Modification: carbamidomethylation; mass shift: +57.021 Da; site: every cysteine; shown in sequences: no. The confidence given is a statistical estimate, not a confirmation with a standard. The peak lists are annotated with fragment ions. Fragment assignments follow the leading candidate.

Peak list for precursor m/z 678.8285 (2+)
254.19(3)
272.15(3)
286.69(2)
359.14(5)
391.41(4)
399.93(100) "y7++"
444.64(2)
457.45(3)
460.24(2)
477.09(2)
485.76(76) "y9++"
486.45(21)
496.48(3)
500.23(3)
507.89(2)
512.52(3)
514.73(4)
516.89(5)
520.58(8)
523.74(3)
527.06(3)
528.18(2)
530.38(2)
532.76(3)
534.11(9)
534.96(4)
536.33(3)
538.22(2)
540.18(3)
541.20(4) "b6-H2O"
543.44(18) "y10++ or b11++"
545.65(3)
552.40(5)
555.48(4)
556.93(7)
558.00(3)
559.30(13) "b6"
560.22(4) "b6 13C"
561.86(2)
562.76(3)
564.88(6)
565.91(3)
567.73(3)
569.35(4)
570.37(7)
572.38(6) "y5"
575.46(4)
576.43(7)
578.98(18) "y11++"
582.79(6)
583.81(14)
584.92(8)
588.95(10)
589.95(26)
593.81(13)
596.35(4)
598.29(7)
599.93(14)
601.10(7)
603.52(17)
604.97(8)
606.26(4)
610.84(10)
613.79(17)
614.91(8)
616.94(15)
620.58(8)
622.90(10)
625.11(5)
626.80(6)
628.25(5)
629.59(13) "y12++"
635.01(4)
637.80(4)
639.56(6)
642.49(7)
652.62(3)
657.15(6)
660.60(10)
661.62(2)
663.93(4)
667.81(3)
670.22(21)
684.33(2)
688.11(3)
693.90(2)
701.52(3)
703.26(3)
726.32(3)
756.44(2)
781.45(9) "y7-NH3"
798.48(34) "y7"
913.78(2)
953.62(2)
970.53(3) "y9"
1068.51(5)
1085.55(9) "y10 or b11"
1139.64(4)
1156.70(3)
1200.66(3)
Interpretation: VTADGDPESGRPR 99%
Mods: none | Elemental formula: C54H89N19O22 | Cleavages seen: 5 of 12 | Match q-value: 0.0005 | Observed mass: 1355.642 Da | Order taken from the database: A3-D4, G5-D6, P7-E8, S9-R13

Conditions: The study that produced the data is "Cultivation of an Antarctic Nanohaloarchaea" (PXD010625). Digestion enzyme: trypsin. Instrument of acquisition: Orbitrap Fusion Lumos. Fragments were measured at unit resolution, so match them within 0.5 m/z.